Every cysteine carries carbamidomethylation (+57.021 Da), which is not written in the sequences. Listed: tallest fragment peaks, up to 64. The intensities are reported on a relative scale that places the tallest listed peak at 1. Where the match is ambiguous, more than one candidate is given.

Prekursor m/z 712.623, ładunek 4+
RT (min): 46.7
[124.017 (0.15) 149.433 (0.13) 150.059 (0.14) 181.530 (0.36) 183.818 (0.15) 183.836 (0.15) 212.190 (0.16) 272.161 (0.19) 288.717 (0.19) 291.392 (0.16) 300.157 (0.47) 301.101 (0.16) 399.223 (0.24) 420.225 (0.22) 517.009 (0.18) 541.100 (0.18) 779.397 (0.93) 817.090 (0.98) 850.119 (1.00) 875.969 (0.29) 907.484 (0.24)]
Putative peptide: [+42.0106]-SGLVLGQRDEPAGHRLSQEEILGSTR (confidence 0.60)
Measured neutral mass: 2846.463 Da
Labelled peaks:
272.161 → a3
300.157 → b3
399.223 → b4
420.225 → y4
779.397 → y21^3
817.090 → y22^3
850.119 → y23^3
875.969 → y16^2

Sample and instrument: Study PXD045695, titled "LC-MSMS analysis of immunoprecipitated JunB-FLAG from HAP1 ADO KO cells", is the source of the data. The sample under study is from Homo sapiens. Peptides were generated by digestion with trypsin. The measurements used Orbitrap Eclipse as the mass spectrometer and HCD for fragmentation.